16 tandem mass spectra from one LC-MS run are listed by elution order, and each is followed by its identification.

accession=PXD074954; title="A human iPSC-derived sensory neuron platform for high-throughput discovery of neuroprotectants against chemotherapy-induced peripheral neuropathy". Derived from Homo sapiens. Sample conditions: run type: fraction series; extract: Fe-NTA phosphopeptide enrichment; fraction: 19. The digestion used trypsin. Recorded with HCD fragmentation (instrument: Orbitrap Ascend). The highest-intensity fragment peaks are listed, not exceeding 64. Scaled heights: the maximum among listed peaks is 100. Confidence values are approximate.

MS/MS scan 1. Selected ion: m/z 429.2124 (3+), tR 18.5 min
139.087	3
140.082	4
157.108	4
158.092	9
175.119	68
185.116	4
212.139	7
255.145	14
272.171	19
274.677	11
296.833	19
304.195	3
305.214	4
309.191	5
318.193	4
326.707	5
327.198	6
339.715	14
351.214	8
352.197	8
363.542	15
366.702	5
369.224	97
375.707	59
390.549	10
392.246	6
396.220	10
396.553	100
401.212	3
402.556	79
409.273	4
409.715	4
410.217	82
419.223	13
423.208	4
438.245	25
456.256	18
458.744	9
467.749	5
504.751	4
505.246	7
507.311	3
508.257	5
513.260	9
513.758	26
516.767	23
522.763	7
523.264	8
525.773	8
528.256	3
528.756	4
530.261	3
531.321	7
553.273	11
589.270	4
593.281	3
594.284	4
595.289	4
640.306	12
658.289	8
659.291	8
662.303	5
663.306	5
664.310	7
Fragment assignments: 396.55 precursor-H3PO4³⁺ | 369.22 y3 | 410.22 b5-H3PO4²⁺ | 175.12 y1 | 375.71 b4²⁺ | 438.25 y4-H3PO4 | 272.17 y2 | 255.15 y2-NH3 | 640.31 y6-H3PO4 | 274.68 b2²⁺ | 553.27 y5-H3PO4 | 458.74 b6-H3PO4²⁺ | 158.09 y1-NH3 | 351.21 y3-H2O | 352.20 y3-NH3 | 531.32 b2-NH3 | 392.25 b1 | 366.70 b4-H2O²⁺ | 309.19 b3-H2O²⁺ | 318.19 b3²⁺ | 185.12 y3²⁺ | 157.11 y1-H2O | 305.21 whole tag | 423.21 precursor-H2O³⁺
Putative peptide: [TMTpro]-SRSDS[Phospho]PPR - 90%; [TMTpro]-SRS[Phospho]DSPPR - 5%
The site of the modification is ambiguous.
Organism: Homo sapiens
Measured neutral mass: 1284.615 Da

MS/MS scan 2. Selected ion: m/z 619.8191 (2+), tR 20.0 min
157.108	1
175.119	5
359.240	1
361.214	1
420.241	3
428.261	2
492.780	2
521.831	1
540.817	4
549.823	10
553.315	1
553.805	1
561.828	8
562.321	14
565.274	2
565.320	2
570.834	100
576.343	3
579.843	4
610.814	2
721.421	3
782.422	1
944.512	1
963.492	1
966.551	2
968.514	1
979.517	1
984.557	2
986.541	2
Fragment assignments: 570.83 precursor-H3PO4²⁺ | 175.12 y1 | 420.24 b1 | 576.34 b2 | 721.42 y6-H3PO4 | 565.32 y5-H3PO4 | 966.55 b6-H3PO4 | 428.26 y4-H3PO4 | 610.81 precursor-H2O²⁺ | 361.21 y6-H3PO4²⁺ | 157.11 y1-H2O | 782.42 b4-H3PO4 | 359.24 y3
Putative peptide: [TMTpro]-DRHS[Phospho]ALR - 99%
Organism: Homo sapiens
Measured neutral mass: 1237.624 Da

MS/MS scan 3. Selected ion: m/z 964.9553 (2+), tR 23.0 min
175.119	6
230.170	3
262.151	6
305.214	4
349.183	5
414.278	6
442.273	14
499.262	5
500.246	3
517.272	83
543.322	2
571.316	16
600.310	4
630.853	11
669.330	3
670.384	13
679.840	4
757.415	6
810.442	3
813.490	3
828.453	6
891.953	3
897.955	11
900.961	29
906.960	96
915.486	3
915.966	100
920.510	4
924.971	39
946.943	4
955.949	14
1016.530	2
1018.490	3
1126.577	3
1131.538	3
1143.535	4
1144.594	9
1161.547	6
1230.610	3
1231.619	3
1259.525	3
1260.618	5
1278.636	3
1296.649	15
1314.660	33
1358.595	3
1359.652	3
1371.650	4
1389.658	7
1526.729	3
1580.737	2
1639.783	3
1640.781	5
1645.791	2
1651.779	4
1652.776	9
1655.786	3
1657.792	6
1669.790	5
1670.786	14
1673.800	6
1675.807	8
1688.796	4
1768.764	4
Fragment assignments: 915.97 precursor-H3PO4²⁺ | 517.27 y5 | 1314.66 b10-H3PO4 | 571.32 b2 | 442.27 b1 | 955.95 precursor-H2O²⁺ | 670.38 b3 | 1144.59 b8 | 1389.66 y14-H3PO4 | 175.12 y1 | 1161.55 y12-H3PO4 | 414.28 a1 | 828.45 b5 | 757.42 b4 | 262.15 y2 | 1260.62 y13-H3PO4 | 499.26 y5-H2O | 349.18 y3 | 600.31 y6-H3PO4 | 305.21 whole tag | 500.25 y5-NH3 | 915.49 b6 | 1126.58 b8-H2O | 1231.62 b9 | 810.44 b5-H2O | 1259.53 y12 | 1358.60 y13 | 1016.53 b7 | 543.32 a2 | 1580.74 b12
Putative peptide: [TMTpro]-HEVSASTQST[Phospho]PASSR - 99%
Organism: Homo sapiens
Measured neutral mass: 1927.896 Da

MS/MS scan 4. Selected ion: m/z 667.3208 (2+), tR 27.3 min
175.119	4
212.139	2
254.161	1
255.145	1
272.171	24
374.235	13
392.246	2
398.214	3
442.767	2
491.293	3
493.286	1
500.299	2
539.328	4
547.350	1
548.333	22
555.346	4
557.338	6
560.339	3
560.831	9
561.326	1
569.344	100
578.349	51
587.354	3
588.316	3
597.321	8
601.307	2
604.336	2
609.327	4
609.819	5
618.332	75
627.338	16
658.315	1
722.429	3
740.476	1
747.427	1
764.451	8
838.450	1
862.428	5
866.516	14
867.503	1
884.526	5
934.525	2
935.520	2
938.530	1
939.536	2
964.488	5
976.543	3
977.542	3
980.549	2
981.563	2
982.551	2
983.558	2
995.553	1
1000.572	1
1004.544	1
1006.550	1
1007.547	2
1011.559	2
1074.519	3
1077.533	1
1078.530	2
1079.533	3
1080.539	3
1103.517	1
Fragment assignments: 618.33 precursor-H3PO4²⁺ | 272.17 y2 | 764.45 y7-H3PO4 | 862.43 y7 | 964.49 b6-H3PO4 | 175.12 y1 | 398.21 y4-H3PO4 | 254.16 y2-H2O | 658.32 precursor-H2O²⁺ | 740.48 b4-H3PO4 | 838.45 b4 | 255.15 y2-NH3
Putative peptide: [TMTpro]-S[Phospho]PIRGS[Phospho]PR - 99%
Organism: Homo sapiens
Measured neutral mass: 1332.627 Da

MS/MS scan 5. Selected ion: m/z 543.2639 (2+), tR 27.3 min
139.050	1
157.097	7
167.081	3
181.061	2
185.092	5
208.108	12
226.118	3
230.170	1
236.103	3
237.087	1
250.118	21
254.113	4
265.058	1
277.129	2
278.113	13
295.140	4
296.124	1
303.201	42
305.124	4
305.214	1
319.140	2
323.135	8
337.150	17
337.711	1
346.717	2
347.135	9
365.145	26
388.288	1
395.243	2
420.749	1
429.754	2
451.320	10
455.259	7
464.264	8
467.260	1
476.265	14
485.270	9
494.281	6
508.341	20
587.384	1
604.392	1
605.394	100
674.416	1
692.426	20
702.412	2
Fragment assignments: 605.39 y3 | 508.34 y2 | 692.43 y4 | 451.32 y1 | 157.10 PS-CO internal | 185.09 PS internal | 167.08 PS-H2O internal | 429.75 y6-H3PO4²⁺ | 346.72 y4²⁺ | 395.24 y5²⁺ | 265.06 S[Phospho]P internal | 587.38 y3-H2O | 674.42 y4-H2O | 296.12 b3-H3PO4 | 337.71 y4-H2O²⁺ | 305.21 whole tag
Putative peptide: [Acetyl]-SS[Phospho]PSPGK[TMTpro] - 98%
Organism: Homo sapiens
Measured neutral mass: 1084.513 Da

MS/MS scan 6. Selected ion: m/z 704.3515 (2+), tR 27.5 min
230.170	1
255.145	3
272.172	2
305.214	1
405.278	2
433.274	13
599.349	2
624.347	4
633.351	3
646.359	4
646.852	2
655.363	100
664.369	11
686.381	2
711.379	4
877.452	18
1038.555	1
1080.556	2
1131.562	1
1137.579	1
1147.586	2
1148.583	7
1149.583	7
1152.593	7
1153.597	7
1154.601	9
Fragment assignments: 655.36 precursor-H3PO4²⁺ | 877.45 y9-H3PO4 | 433.27 b1 | 711.38 y7 | 624.35 y6 | 255.15 y2-NH3 | 405.28 a1 | 686.38 b4-H3PO4 | 599.35 b3-H3PO4 | 272.17 y2 | 1038.56 b8-H3PO4 | 305.21 whole tag
Putative peptide: [TMTpro]-QPS[Phospho]SPGPTPR - 85%; something unlisted - 15%
Organism: Homo sapiens
Measured neutral mass: 1406.688 Da

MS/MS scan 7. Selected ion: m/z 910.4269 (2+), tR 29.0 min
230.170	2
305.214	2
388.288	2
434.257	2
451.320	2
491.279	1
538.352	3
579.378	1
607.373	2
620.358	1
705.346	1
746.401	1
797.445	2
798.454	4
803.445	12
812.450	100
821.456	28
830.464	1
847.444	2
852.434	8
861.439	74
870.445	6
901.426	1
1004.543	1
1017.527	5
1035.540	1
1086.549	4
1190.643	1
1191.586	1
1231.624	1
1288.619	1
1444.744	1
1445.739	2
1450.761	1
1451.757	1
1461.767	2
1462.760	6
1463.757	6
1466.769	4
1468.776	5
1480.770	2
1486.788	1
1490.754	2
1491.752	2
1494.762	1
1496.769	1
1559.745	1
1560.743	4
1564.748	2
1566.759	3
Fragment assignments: 861.44 precursor-H3PO4²⁺ | 1017.53 b7-H3PO4 | 538.35 y2 | 434.26 b1 | 451.32 y1 | 305.21 whole tag | 607.37 y3-H3PO4 | 705.35 y3 | 746.40 b5-H3PO4 | 620.36 b3 | 1288.62 y9-H3PO4 | 901.43 precursor-H2O²⁺
Putative peptide: [TMTpro]-ESVGS[Phospho]RDS[Phospho]SK[TMTpro] - 90%; [TMTpro]-ES[Phospho]VGSRDS[Phospho]SK[TMTpro] - 10%
The site of the modification is ambiguous.
Organism: Homo sapiens
Measured neutral mass: 1818.839 Da

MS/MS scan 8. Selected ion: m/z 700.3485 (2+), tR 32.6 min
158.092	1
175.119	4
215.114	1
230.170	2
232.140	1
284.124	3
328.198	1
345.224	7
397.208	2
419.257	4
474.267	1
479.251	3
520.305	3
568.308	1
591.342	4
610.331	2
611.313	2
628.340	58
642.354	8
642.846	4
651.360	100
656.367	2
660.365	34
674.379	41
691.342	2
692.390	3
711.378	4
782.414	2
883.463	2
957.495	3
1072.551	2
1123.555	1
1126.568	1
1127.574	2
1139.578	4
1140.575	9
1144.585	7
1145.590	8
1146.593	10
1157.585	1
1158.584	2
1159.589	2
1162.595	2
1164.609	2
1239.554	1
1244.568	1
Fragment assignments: 651.36 precursor-H3PO4²⁺ | 628.34 y6 | 674.38 b4-H3PO4 | 345.22 y3 | 419.26 b1 | 591.34 b3 | 175.12 y1 | 711.38 y7-H3PO4 | 520.31 b2 | 957.50 b7-H3PO4 | 284.12 PGE internal | 610.33 y6-H2O | 782.41 y8-H3PO4 | 883.46 y9-H3PO4 | 691.34 precursor-H2O²⁺ | 611.31 y6-NH3 | 397.21 PGEL internal | 474.27 y4 | 158.09 y1-NH3 | 232.14 y2 | 215.11 y2-NH3 | 328.20 y3-NH3
Putative peptide: [TMTpro]-NTAT[Phospho]PGELGR - 99%
Organism: Homo sapiens
Measured neutral mass: 1398.682 Da

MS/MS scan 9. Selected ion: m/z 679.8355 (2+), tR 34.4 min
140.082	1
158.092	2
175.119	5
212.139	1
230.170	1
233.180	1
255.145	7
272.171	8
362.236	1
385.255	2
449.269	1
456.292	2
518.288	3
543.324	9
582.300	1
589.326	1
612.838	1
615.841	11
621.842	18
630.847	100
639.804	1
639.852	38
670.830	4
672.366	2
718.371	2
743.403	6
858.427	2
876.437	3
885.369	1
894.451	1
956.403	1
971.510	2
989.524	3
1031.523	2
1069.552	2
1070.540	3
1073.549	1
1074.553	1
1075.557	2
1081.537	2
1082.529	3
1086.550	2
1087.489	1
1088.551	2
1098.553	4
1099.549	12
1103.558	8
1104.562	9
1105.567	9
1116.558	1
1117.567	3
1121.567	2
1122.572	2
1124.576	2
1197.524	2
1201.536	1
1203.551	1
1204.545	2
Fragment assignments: 630.85 precursor-H3PO4²⁺ | 543.32 y5 | 272.17 y2 | 255.15 y2-NH3 | 743.40 y7 | 175.12 y1 | 670.83 precursor-H2O²⁺ | 989.52 b8-H3PO4 | 518.29 b3-H3PO4 | 876.44 b7-H3PO4 | 718.37 b5-H3PO4 | 456.29 y4 | 385.26 y3 | 672.37 y6 | 158.09 y1-NH3 | 589.33 b4-H3PO4 | 956.40 b7-H2O | 1087.49 b8 | 885.37 b6-H2O | 449.27 b2 | 362.24 b1
Putative peptide: [TMTpro]-GSS[Phospho]AESALPR - 95%
Organism: Homo sapiens
Measured neutral mass: 1357.656 Da

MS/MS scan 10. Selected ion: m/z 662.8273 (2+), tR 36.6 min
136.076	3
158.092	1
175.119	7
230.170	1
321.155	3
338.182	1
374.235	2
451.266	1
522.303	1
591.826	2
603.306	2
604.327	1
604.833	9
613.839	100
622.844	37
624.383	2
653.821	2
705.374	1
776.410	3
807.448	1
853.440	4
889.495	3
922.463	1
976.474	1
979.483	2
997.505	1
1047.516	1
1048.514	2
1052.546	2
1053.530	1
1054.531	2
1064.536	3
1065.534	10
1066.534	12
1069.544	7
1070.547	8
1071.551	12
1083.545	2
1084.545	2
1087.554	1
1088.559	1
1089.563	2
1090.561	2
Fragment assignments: 613.84 precursor-H3PO4²⁺ | 175.12 y1 | 853.44 y7 | 889.50 b6-H3PO4 | 321.16 y2-NH3 | 776.41 b5-H3PO4 | 136.08 immonium Y | 653.82 precursor-H2O²⁺ | 158.09 y1-NH3 | 604.33 b3-H3PO4 | 338.18 y2 | 705.37 b4-H3PO4 | 522.30 y4 | 451.27 y3
Putative peptide: [TMTpro]-S[Phospho]TETALYR - 98%
Organism: Homo sapiens
Measured neutral mass: 1323.640 Da

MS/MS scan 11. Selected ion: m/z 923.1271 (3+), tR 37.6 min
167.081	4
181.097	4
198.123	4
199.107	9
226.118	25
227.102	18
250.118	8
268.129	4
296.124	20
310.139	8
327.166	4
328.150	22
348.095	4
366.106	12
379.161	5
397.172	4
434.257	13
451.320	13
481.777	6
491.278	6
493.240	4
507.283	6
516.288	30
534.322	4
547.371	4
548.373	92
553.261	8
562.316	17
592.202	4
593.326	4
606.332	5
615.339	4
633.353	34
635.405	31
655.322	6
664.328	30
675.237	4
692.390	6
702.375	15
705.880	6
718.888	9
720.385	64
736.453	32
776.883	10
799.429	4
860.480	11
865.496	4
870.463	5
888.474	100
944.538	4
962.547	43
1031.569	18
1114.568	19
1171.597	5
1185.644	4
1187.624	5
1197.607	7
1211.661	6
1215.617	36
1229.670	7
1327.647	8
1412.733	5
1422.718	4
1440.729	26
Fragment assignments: 888.47 b7 | 548.37 y2 | 720.39 b5 | 962.55 y6 | 1215.62 b10 | 633.35 b4 | 736.45 y4 | 635.41 y3 | 516.29 y7-H3PO4²⁺ | 664.33 y9²⁺ | 1440.73 b12 | 226.12 PQ internal | 328.15 PET internal | 1114.57 b9 | 227.10 PE internal | 1031.57 y7-H3PO4 | 562.32 b3 | 702.38 b5-H2O | 451.32 y1 | 434.26 b1 | 366.11 PTS[Phospho] internal | 860.48 a7 | 776.88 y11²⁺ | 199.11 TP internal | 310.14 PET-H2O internal | 1327.65 y9 | 553.26 PETPQ internal | 1197.61 b10-H2O | 1229.67 y9-H3PO4 | 655.32 y9-H2O²⁺ | 481.78 y6²⁺ | 491.28 b2 | 692.39 a5 | 1187.62 a10 | 870.46 b7-H2O | 1412.73 a12 | 799.43 b6-H2O | 1422.72 b12-H2O | 592.20 PTS[Phospho]PE internal | 865.50 y5 | 348.10 PTS[Phospho]-H2O internal | 181.10 TP-H2O internal | 198.12 PQ-CO internal | 944.54 y6-H2O | 327.17 TPQ internal | 534.32 a3 | 615.34 b4-H2O
Putative peptide: [TMTpro]-EGAASPAPETPQPTS[Phospho]PETSPK[TMTpro] - 98%
Organism: Homo sapiens
Measured neutral mass: 2766.359 Da

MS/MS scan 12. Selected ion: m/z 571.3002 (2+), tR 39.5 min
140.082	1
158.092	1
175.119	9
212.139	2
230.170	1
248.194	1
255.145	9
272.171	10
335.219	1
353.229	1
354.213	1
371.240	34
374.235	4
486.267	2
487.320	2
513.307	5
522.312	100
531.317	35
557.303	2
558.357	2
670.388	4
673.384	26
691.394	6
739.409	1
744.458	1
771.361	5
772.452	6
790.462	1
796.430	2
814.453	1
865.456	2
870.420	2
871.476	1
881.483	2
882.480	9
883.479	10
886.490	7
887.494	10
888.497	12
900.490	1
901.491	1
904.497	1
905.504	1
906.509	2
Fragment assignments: 522.31 precursor-H3PO4²⁺ | 371.24 y3 | 673.38 b4-H3PO4 | 272.17 y2 | 255.15 y2-NH3 | 175.12 y1 | 772.45 b5-H3PO4 | 771.36 b4 | 670.39 y6 | 487.32 b2-H3PO4 | 557.30 y5 | 486.27 y4 | 870.42 b5 | 558.36 b3-H3PO4 | 158.09 y1-NH3 | 353.23 y3-H2O | 354.21 y3-NH3
Putative peptide: [TMTpro]-S[Phospho]LADVPR - 99%
Organism: Homo sapiens
Measured neutral mass: 1140.586 Da

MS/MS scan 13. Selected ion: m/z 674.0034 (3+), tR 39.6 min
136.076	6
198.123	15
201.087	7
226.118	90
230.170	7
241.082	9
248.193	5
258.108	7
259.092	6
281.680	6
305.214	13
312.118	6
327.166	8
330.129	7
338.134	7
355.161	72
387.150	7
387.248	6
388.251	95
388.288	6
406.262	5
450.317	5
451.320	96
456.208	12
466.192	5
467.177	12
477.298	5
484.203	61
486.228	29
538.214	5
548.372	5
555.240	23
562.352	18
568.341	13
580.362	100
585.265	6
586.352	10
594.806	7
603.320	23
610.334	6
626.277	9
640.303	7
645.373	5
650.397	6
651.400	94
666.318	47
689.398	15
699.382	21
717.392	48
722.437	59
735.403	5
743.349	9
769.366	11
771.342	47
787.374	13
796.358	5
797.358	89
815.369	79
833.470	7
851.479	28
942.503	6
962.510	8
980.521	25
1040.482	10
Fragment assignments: 580.36 y2 | 451.32 y1 | 651.40 y3 | 226.12 PQ internal | 797.36 b4-H2O | 815.37 b4 | 355.16 PQE internal | 484.20 PQEE internal | 722.44 y4 | 717.39 b4-H3PO4 | 666.32 b3-H2O | 486.23 b1 | 851.48 y5 | 980.52 y6 | 555.24 PQEEA internal | 603.32 y8²⁺ | 562.35 y2-H2O | 198.12 PQ-CO internal | 787.37 a4 | 305.21 whole tag | 586.35 b3-H3PO4 | 1040.48 b6 | 241.08 EE-H2O internal | 626.28 PQEEAA internal | 962.51 y6-H2O | 201.09 EA internal | 387.15 QEE internal | 330.13 EEA internal | 594.81 y8-NH3²⁺ | 833.47 y5-H2O | 258.11 QE internal | 942.50 b6-H3PO4 | 259.09 EE internal | 312.12 EEA-H2O internal | 281.68 y2-H2O²⁺
Putative peptide: [TMTpro]-T[Phospho]PTMPQEEAAEK[TMTpro] - 99%
Organism: Homo sapiens
Measured neutral mass: 2018.988 Da

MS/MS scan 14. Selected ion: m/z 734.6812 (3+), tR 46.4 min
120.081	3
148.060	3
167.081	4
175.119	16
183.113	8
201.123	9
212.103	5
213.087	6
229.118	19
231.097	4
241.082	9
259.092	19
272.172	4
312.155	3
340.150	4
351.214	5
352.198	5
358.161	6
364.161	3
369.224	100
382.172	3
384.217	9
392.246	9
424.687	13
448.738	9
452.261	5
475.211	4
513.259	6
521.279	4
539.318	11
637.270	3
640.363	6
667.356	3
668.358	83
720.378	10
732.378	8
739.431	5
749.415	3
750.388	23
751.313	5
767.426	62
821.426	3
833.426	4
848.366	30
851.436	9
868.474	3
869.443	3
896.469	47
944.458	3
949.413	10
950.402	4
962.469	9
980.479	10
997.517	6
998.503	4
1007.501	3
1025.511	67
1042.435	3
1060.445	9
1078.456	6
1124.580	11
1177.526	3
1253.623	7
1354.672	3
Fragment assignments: 369.22 y3 | 668.36 b3 | 1025.51 b6 | 767.43 b4 | 896.47 b5 | 848.37 y7 | 750.39 y7-H3PO4 | 229.12 EV internal | 259.09 EE internal | 175.12 y1 | 424.69 y7²⁺ | 539.32 b2 | 1124.58 b7 | 949.41 y8 | 980.48 y9-H3PO4 | 201.12 EV-CO internal | 1060.45 y9-H2O | 241.08 EE-H2O internal | 851.44 y8-H3PO4 | 392.25 b1 | 1253.62 b8 | 213.09 ET-H2O internal | 358.16 EVE internal | 640.36 a3 | 1078.46 y9 | 997.52 a6 | 751.31 y6 | 452.26 y4-H3PO4 | 212.10 PN internal | 351.21 y3-H2O | 739.43 a4 | 352.20 y3-NH3 | 231.10 ET internal | 272.17 y2 | 475.21 y8²⁺ | 340.15 EVE-H2O internal | 637.27 y5 | 1177.53 y10 | 868.47 a5 | 749.42 b4-H2O | 1354.67 b9 | 1007.50 b6-H2O | 120.08 immonium F
Putative peptide: [TMTpro]-SFEVEEVETPNST[Phospho]PPR - 95%
Organism: Homo sapiens
Measured neutral mass: 2201.022 Da

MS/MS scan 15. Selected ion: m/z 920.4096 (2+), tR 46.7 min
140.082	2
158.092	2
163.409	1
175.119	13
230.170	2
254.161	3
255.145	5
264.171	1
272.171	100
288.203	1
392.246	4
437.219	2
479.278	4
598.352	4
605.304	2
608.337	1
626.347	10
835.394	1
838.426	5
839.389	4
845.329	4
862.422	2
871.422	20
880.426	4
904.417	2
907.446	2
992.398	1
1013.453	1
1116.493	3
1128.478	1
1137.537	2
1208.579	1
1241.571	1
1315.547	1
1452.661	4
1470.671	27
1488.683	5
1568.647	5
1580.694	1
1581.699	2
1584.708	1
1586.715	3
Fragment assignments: 272.17 y2 | 1470.67 b11-H3PO4 | 871.42 precursor-H3PO4²⁺ | 175.12 y1 | 626.35 b3 | 1568.65 b11 | 255.15 y2-NH3 | 838.43 b5 | 598.35 a3 | 479.28 b2 | 392.25 b1 | 254.16 y2-H2O | 1116.49 y10-H3PO4 | 904.42 y8-H3PO4 | 158.09 y1-NH3 | 1137.54 b8-H3PO4 | 907.45 b6-H3PO4 | 605.30 y5 | 1208.58 b9-H3PO4 | 608.34 b3-H2O | 835.39 y7
Putative peptide: [TMTpro]-SSFPDS[Phospho]TEAFDPR - 98%
Organism: Homo sapiens
Measured neutral mass: 1838.805 Da

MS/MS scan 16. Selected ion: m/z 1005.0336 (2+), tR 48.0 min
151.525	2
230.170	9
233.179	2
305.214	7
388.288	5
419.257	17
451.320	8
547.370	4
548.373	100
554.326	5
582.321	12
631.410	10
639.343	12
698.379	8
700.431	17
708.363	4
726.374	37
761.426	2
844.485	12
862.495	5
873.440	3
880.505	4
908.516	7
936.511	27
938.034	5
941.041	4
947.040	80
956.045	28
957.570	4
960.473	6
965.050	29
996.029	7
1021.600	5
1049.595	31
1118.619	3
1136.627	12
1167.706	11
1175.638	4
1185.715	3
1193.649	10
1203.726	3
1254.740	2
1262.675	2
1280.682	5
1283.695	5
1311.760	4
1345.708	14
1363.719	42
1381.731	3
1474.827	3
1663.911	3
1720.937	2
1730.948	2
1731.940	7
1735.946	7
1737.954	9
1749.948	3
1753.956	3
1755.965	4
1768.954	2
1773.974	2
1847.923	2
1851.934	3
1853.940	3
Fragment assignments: 548.37 y2 | 1363.72 b11-H3PO4 | 726.37 b4 | 1049.60 b7 | 956.05 precursor-H3PO4²⁺ | 936.51 b6 | 419.26 b1 | 1136.63 b8 | 639.34 b3 | 582.32 b2 | 631.41 y3-H3PO4 | 1193.65 b9 | 698.38 a4 | 451.32 y1 | 996.03 precursor-H2O²⁺ | 305.21 whole tag | 908.52 a6 | 960.47 y6 | 862.50 y6-H3PO4 | 1280.68 b10 | 1283.70 y9 | 554.33 a2 | 1021.60 a7 | 708.36 b4-H2O | 1175.64 b9-H2O | 873.44 y5 | 1185.72 y9-H3PO4 | 1118.62 b8-H2O | 1262.68 b10-H2O
Putative peptide: [TMTpro]-NYGSPLISGST[Phospho]PK[TMTpro] - 99%
Organism: Homo sapiens
Measured neutral mass: 2008.053 Da